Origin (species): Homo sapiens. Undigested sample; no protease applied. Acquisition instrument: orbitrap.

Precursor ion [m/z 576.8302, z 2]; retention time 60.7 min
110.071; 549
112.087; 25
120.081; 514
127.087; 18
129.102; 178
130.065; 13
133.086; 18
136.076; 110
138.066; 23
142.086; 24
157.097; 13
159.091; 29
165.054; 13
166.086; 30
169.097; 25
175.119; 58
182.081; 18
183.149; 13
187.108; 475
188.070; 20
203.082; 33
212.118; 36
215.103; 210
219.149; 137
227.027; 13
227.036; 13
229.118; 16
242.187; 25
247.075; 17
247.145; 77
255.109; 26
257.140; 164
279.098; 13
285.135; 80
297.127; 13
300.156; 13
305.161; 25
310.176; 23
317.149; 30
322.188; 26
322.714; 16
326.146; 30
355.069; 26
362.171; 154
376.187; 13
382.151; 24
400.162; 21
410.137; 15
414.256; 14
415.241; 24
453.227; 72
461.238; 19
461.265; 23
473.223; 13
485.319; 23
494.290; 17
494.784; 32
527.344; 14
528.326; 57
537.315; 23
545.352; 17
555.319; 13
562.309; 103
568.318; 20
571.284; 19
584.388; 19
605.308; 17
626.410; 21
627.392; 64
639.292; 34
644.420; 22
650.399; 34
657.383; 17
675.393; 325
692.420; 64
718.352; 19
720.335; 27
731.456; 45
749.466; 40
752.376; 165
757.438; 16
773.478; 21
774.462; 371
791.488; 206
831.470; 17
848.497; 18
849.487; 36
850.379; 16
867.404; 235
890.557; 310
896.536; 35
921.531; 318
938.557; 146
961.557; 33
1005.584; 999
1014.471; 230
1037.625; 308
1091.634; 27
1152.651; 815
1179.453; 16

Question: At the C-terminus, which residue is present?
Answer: F (phenylalanine).

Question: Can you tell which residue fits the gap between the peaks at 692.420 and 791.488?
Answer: Observed difference: 99.068. Matching residue: valine (V). Residue mass: 99.068.

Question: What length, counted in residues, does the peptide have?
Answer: Residues: 9.

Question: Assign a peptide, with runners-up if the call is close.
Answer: DVFVLTRRF
Confidence: secure
Runners-up: nothing close

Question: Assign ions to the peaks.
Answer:
112.087 → imm R-NH3
120.081 → imm F
166.086 → y1
187.108 → a2
215.103 → b2
305.161 → y2-NH3
322.188 → y2
362.171 → b3
414.256 → internal TRR
461.238 → b4
461.265 → y3-NH3
494.290 → b8++
527.344 → internal LTRR
562.309 → y4-NH3
568.318 → prec-NH3++
675.393 → y5-NH3
692.420 → y5
773.478 → y6-H2O
774.462 → y6-NH3
791.488 → y6
831.470 → b7
921.531 → y7-NH3
938.557 → y7
1037.625 → y8
1152.651 → prec
Probably co-isolated: HFDLADRMF [z=2] - b2 285.135, y2 297.127, b3 400.162, y3 453.227, y5 639.292, y6 752.376, y7 867.404, y8 1014.471